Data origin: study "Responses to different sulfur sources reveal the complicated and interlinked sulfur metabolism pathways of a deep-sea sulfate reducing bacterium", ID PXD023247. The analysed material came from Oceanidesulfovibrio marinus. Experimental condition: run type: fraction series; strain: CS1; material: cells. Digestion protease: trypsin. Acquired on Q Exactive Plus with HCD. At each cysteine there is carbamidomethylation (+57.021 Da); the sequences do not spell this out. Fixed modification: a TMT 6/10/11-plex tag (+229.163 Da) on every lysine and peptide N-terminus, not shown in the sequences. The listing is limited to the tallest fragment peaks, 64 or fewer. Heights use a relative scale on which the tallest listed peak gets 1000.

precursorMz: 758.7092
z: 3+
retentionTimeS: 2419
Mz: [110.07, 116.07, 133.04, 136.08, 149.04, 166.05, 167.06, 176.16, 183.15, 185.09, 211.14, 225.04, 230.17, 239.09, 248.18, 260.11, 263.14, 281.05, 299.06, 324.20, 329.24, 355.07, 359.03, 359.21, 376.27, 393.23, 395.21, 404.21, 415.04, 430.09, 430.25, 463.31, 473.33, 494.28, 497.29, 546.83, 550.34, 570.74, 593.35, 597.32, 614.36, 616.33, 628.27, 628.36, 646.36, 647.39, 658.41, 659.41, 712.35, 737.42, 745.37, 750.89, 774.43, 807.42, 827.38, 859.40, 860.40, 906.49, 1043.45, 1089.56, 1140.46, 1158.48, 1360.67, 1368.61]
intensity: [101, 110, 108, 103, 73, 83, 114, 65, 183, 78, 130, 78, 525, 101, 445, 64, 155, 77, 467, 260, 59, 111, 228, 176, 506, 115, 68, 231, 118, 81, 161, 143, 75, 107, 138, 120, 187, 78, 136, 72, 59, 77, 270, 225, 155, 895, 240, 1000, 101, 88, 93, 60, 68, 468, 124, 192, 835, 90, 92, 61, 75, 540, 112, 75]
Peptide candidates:
1. GFYDDTDDPLVCPSSK 99%
Modified residues: only the fixed ones | Monoisotopic mass: 2273.0928 Da | Bonds covered: 11 of 15 | Protein: Uncharacterized protein (DQK91_19805, A0A6P1ZCP8) | Protein positions: 28-43 | Measured neutral mass: 2273.106 Da | Residues the ladder does not order: G1-Y3, T6-D7, P9-L10
Fragment annotation: y(1) at 376.27, y(2) at 463.31, y(3) at 550.34, y(4) at 647.39, y(4) 2+ at 324.20, y(5) at 807.42, y(5) 2+ at 404.21, y(6) at 906.49, y(9) 2+ at 616.33, b(3) at 597.32, b(4) at 712.35, b(5) at 827.38, b(7) at 1043.45, b(8) at 1158.48, b(10) at 1368.61, y(5)-H2O 2+ at 395.21, b(8)-H2O at 1140.46, immonium C(cam) at 133.04, immonium Y at 136.08, intact tag at 230.17